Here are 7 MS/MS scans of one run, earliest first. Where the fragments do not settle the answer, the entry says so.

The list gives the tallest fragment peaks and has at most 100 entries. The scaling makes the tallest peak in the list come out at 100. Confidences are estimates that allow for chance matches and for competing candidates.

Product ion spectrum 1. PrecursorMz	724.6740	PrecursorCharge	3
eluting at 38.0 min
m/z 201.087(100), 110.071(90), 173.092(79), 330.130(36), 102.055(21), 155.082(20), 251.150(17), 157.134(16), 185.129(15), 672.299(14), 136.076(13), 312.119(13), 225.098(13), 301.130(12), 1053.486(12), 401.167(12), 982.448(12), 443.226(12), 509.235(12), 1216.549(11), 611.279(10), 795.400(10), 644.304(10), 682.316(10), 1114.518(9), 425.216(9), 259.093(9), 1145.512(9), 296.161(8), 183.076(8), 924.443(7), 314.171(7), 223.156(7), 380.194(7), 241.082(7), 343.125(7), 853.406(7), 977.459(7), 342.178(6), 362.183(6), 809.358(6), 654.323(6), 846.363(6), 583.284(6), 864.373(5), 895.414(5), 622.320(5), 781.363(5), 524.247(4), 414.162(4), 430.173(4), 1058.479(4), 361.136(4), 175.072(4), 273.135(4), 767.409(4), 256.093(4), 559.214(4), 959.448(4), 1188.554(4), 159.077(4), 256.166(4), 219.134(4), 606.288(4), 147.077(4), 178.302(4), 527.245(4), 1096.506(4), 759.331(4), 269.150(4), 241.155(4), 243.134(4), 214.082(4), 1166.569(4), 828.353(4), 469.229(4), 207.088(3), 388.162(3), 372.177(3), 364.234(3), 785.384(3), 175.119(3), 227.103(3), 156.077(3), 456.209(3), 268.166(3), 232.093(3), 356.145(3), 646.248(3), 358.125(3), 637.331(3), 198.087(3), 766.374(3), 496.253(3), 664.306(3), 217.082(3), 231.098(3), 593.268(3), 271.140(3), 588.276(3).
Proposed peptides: {"AEEALASGSELHLEEYHSSL": "90%"}
Marked peaks:
| m/z | ion |
|---|---|
| 219.134 | y2 |
| 443.226 | y4 |
| 606.288 | y5 |
| 864.373 | y7 |
| 977.459 | y8 |
| 1114.518 | y9 |
| 201.087 | b2 |
| 330.130 | b3 |
| 401.167 | b4 |
| 425.216 | y4-H2O |
| 588.276 | y5-H2O |
| 846.363 | y7-H2O |
| 959.448 | y8-H2O |
| 1096.506 | y9-H2O |
| 183.076 | b2-H2O |
| 312.119 | b3-H2O |
| 173.092 | a2 |
| 147.077 | internal SS-CO |
| 157.134 | internal AL-CO |
| 159.077 | internal AS |
| 175.072 | internal SS |
| 185.129 | internal AL |
| 207.088 | internal HS-H2O |
| 214.082 | internal SGS-H2O |
| 217.082 | internal SE |
| 223.156 | internal LH-CO |
| 225.098 | internal HS |
| 231.098 | internal EE-CO |
| 232.093 | internal SGS |
| 241.082 | internal EE-H2O |
| 243.134 | internal EL |
| 251.150 | internal LH |
| 256.166 | internal ALA |
| 259.093 | internal EE |
| 273.135 | internal YH-CO |
| 296.161 | internal EAL-H2O |
| 301.130 | internal YH |
| 314.171 | internal EAL |
| 361.136 | internal SGSE |
| 362.183 | internal ELH-H2O |
| 364.234 | internal LHL |
| 372.177 | internal LEE |
| 380.194 | internal ELH |
| 388.162 | internal YHS |
| 430.173 | internal EYH |
| 509.235 | internal HLEE |
| 559.214 | internal EEYH |
| 102.055 | immonium E |
| 110.071 | immonium H |
| 136.076 | immonium Y |

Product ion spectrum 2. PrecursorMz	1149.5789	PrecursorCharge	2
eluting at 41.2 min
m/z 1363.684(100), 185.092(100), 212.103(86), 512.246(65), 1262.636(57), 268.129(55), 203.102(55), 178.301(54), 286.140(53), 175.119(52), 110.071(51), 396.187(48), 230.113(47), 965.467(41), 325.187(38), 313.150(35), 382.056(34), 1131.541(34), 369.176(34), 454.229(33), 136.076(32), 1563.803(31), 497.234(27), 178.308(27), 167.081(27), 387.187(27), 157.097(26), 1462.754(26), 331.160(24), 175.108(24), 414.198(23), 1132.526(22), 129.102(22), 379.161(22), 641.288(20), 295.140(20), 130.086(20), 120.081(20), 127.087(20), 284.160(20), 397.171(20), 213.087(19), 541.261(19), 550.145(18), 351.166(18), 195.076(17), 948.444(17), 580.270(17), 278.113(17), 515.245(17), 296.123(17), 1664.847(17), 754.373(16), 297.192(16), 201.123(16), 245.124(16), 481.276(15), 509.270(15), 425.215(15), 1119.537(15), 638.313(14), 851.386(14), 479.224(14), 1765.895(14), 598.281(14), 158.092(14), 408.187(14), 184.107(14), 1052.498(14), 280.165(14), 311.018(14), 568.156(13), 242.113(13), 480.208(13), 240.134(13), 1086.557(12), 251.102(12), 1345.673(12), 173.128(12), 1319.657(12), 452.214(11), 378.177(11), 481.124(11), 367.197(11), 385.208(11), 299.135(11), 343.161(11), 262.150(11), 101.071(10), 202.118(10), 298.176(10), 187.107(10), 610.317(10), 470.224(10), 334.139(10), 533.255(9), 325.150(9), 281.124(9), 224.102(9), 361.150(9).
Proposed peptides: {"TTTTQTTTVTLPSPNIESYSR": "99%"}
Marked peaks:
| m/z | ion |
|---|---|
| 175.119 | y1 |
| 262.150 | y2 |
| 425.215 | y3 |
| 512.246 | y4 |
| 641.288 | y5 |
| 754.373 | y6 |
| 965.467 | y8 |
| 1052.498 | y9 |
| 1262.636 | y11 |
| 1363.684 | y12 |
| 1462.754 | y13 |
| 1563.803 | y14 |
| 1664.847 | y15 |
| 1765.895 | y16 |
| 203.102 | b2 |
| 533.255 | b5 |
| 158.092 | y1-NH3 |
| 245.124 | y2-NH3 |
| 408.187 | y3-NH3 |
| 851.386 | y7-NH3 |
| 948.444 | y8-NH3 |
| 1131.541 | y10-H2O |
| 1132.526 | y10-NH3 |
| 1345.673 | y12-H2O |
| 185.092 | b2-H2O |
| 286.140 | b3-H2O |
| 387.187 | b4-H2O |
| 515.245 | b5-H2O |
| 175.108 | a2 |
| 280.165 | internal LPS-H2O |
| 281.124 | internal SPN-H2O |
| 298.176 | internal LPS |
| 299.135 | internal SPN |
| 313.150 | internal TTQ-H2O |
| 325.187 | internal PNI |
| 331.160 | internal TTQ |
| 396.187 | internal PSPN |
| 454.229 | internal PNIE |
| 509.270 | internal PSPNI |
| 541.261 | internal PNIES |
| 638.313 | internal PSPNIE |
| 101.071 | immonium Q |
| 136.076 | immonium Y |

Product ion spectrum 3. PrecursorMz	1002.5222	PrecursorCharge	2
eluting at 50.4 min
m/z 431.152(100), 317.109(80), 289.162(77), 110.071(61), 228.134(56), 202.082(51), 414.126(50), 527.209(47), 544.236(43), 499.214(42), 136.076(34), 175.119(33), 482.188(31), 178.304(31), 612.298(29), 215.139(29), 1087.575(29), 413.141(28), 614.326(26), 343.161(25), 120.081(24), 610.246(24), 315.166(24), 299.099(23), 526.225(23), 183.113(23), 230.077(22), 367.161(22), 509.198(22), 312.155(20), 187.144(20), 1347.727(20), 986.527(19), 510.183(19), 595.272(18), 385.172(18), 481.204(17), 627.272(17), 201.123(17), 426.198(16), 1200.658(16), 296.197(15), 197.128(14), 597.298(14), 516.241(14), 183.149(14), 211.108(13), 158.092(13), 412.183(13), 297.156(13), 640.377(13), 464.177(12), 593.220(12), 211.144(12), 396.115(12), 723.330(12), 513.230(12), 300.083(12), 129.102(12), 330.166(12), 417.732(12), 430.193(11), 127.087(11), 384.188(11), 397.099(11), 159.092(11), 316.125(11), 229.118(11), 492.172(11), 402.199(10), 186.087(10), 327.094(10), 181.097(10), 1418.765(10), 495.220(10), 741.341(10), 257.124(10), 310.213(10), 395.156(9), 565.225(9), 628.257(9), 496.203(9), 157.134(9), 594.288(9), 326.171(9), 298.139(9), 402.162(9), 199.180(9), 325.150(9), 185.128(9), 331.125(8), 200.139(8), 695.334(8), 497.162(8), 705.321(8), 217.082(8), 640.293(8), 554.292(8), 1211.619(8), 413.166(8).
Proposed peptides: {"LASENAAFITGTTLPIDGGR": "90%"}
Marked peaks:
| m/z | ion |
|---|---|
| 175.119 | y1 |
| 289.162 | y3 |
| 614.326 | y6 |
| 986.527 | y10 |
| 1087.575 | y11 |
| 1200.658 | y12 |
| 1347.727 | y13 |
| 1418.765 | y14 |
| 185.128 | b2 |
| 158.092 | y1-NH3 |
| 597.298 | y6-NH3 |
| 640.293 | b7-NH3 |
| 157.134 | a2 |
| 120.081 | immonium F |

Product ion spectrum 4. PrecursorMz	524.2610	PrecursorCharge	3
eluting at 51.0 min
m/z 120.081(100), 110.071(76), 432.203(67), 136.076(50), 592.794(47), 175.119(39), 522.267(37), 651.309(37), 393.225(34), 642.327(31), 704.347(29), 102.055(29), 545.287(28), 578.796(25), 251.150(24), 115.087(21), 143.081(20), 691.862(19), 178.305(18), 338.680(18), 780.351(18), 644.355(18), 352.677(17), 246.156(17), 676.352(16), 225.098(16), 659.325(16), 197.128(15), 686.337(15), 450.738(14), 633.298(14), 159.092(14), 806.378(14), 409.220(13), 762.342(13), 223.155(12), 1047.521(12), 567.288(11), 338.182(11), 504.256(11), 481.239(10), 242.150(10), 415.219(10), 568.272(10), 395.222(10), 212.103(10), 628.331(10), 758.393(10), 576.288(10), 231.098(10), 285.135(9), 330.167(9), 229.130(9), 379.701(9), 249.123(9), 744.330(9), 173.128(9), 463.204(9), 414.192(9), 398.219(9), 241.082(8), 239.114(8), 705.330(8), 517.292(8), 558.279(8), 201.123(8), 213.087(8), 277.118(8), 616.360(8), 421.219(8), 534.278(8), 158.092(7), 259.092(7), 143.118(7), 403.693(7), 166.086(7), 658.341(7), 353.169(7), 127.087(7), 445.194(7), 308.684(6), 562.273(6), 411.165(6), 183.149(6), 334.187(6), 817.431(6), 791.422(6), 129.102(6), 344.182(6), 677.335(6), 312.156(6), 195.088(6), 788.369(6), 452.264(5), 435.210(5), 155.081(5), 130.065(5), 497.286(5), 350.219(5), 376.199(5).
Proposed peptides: {"FFHLVFEEEFAR": "99%"}
Marked peaks:
| m/z | ion |
|---|---|
| 175.119 | y1 |
| 246.156 | y2 |
| 393.225 | y3 |
| 522.267 | y4 |
| 651.309 | y5 |
| 780.351 | y6 |
| 432.203 | b3 |
| 545.287 | b4 |
| 644.355 | b5 |
| 791.422 | b6 |
| 158.092 | y1-NH3 |
| 229.130 | y2-NH3 |
| 376.199 | y3-NH3 |
| 504.256 | y4-H2O |
| 633.298 | y5-H2O |
| 762.342 | y6-H2O |
| 414.192 | b3-H2O |
| 517.292 | a4 |
| 616.360 | a5 |
| 350.219 | internal HLV |
| 398.219 | internal FHL |
| 497.286 | internal FHLV |
| 102.055 | immonium E |
| 110.071 | immonium H |
| 120.081 | immonium F |

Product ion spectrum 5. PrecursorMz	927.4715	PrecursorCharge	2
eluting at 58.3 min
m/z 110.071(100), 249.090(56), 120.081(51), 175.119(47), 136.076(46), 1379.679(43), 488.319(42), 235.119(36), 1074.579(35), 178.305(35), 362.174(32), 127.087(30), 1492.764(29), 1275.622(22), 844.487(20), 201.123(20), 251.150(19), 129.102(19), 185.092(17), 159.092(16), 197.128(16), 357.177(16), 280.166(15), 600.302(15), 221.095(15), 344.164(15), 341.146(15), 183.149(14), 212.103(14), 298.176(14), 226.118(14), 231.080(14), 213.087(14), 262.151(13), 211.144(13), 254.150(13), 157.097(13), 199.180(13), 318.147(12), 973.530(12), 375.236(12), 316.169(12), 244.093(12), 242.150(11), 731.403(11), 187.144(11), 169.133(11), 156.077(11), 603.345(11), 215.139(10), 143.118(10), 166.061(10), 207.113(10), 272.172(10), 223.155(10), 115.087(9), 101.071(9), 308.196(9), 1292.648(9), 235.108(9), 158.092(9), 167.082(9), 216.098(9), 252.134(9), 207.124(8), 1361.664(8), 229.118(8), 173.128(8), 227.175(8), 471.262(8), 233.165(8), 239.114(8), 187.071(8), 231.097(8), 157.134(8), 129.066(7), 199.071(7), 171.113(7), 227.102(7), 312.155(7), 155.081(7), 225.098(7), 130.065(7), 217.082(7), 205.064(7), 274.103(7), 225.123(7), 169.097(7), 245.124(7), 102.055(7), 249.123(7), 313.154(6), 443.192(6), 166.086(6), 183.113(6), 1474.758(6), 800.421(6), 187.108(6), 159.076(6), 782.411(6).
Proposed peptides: {"M[Oxidation]TILSW[Dioxidation]TEIQDIISR": "90%"}
Marked peaks:
| m/z | ion |
|---|---|
| 175.119 | y1 |
| 262.151 | y2 |
| 375.236 | y3 |
| 488.319 | y4 |
| 603.345 | y5 |
| 731.403 | y6 |
| 844.487 | y7 |
| 973.530 | y8 |
| 1074.579 | y9 |
| 1292.648 | y10 |
| 1379.679 | y11 |
| 1492.764 | y12 |
| 249.090 | b2 |
| 362.174 | b3 |
| 158.092 | y1-NH3 |
| 245.124 | y2-NH3 |
| 1275.622 | y10-NH3 |
| 1361.664 | y11-H2O |
| 1474.758 | y12-H2O |
| 185.092 | b2-CH4SO |
| 231.080 | b2-H2O |
| 298.176 | b3-CH4SO |
| 344.164 | b3-H2O |
| 221.095 | a2 |
| 357.177 | internal IQD |
| 101.071 | immonium Q |
| 102.055 | immonium E |
| 159.092 | immonium W |

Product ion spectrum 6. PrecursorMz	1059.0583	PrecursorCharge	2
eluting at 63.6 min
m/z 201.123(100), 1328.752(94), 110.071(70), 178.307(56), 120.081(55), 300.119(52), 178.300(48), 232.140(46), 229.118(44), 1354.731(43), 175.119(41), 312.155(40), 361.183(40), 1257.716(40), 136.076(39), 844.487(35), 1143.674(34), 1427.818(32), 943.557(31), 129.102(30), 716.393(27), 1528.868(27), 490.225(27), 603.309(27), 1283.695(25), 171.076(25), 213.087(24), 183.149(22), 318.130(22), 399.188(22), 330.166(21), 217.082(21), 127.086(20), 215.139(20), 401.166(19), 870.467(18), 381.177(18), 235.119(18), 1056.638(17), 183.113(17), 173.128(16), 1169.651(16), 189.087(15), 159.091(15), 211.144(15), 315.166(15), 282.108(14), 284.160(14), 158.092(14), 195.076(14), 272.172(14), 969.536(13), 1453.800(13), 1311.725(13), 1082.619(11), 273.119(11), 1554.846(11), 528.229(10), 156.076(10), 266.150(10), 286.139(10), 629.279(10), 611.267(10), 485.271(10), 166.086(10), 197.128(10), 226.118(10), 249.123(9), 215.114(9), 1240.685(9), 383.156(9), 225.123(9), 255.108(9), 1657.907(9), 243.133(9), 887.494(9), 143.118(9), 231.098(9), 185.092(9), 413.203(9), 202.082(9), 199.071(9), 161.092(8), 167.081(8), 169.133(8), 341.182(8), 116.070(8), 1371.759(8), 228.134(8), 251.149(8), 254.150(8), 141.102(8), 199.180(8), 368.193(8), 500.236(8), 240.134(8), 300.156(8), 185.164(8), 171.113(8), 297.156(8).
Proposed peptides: unidentified

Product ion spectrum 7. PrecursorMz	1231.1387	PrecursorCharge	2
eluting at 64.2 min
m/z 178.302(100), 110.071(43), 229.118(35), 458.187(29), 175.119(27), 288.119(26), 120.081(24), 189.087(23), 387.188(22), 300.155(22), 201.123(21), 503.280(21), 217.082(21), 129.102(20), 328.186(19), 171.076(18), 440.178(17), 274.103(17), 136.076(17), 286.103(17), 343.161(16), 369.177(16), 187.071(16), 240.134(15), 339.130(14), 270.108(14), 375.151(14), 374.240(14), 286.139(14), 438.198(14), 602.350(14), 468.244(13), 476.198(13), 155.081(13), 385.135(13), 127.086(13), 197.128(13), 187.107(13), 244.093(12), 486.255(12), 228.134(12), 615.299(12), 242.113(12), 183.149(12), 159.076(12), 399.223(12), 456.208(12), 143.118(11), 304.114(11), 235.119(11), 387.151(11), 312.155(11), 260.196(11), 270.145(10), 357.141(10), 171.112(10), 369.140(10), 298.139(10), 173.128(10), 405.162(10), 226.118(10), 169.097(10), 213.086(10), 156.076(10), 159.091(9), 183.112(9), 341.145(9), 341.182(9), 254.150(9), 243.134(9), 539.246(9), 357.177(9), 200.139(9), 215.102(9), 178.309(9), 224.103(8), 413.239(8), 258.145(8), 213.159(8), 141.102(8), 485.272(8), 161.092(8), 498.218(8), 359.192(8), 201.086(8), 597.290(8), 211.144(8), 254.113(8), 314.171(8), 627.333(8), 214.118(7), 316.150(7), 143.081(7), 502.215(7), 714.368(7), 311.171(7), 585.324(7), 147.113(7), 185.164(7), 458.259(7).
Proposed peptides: {"TSTDAVASVESADLVVEAIVENLK at M+1": "90%"}
Marked peaks:
| m/z | ion |
|---|---|
| 147.113 | y1 |
| 260.196 | y2 |
| 374.240 | y3 |
| 503.280 | y4 |
| 602.350 | y5 |
| 189.087 | b2 |
| 405.162 | b4 |
| 476.198 | b5 |
| 129.102 | y1-H2O |
| 485.272 | y4-H2O |
| 486.255 | y4-NH3 |
| 585.324 | y5-NH3 |
| 171.076 | b2-H2O |
| 387.151 | b4-H2O |
| 458.187 | b5-H2O |
| 161.092 | a2 |

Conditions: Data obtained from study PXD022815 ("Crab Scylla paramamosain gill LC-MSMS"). Sample origin: Scylla paramamosain. Proteins were cut into peptides with trypsin. Precursors were fragmented using HCD; instrument: Orbitrap Fusion Lumos.